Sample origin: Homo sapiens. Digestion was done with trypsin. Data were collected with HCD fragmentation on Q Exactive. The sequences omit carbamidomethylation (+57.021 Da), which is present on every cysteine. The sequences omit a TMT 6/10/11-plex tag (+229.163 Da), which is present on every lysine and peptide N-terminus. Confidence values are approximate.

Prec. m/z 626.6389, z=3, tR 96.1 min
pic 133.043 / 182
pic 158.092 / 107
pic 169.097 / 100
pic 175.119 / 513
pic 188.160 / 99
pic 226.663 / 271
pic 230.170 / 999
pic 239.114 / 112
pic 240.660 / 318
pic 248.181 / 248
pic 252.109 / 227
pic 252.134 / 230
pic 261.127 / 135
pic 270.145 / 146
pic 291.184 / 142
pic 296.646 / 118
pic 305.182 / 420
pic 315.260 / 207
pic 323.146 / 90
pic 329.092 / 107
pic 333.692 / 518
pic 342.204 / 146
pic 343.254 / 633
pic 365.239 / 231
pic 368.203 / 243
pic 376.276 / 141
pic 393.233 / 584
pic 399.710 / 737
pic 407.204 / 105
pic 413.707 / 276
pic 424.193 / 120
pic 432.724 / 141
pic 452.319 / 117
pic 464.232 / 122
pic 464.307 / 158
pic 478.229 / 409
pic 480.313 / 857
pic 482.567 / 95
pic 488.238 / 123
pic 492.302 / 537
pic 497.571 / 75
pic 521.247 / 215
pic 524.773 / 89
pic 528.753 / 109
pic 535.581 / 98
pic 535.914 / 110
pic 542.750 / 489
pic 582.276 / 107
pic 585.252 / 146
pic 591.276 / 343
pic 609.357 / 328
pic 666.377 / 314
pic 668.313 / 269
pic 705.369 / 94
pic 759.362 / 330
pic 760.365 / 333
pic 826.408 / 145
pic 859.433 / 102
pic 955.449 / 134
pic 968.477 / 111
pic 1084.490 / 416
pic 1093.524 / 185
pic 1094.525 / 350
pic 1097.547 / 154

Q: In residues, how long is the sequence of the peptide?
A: 15 residues.

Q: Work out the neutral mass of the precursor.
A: 1876.895 Da, from (m/z − 1.00728) × 3.

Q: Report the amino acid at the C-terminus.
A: Alanine [A].

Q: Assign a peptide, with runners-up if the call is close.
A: IHEGCEEPATHNALA
Certainty: high

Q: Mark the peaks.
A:
* 230.170 = tag ion
* 480.313 = b2
* 343.254 = b1
* 333.692 = b4++
* 542.750 = b7++
* 305.182 = b3++
* 1084.490 = b7
* 478.229 = b6++
* 591.276 = b8++
* 609.357 = b3
* 240.660 = b2++
* 666.377 = b4
* 413.707 = b5++
* 668.313 = b10-H2O++
* 252.134 = PAT-H2O internal
* 521.247 = PATHN internal
* 315.260 = a1
* 133.043 = imm C(cam)
* 270.145 = PAT internal
* 826.408 = b5
* 955.449 = b6
* 424.193 = ATHN internal
* 452.319 = a2
* 582.276 = b8-H2O++
* 407.204 = PATH internal
* 323.146 = HNA internal

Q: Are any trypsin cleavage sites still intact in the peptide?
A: No missed sites.

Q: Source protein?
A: Clathrin heavy chain 1 (CLTC, Q00610), residues 866 to 880.

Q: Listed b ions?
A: b1, b2, b3, b4, b5, b6, b7 and b8.

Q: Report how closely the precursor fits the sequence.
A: That is an error of +0.4 ppm, since the calculated m/z is 626.6386.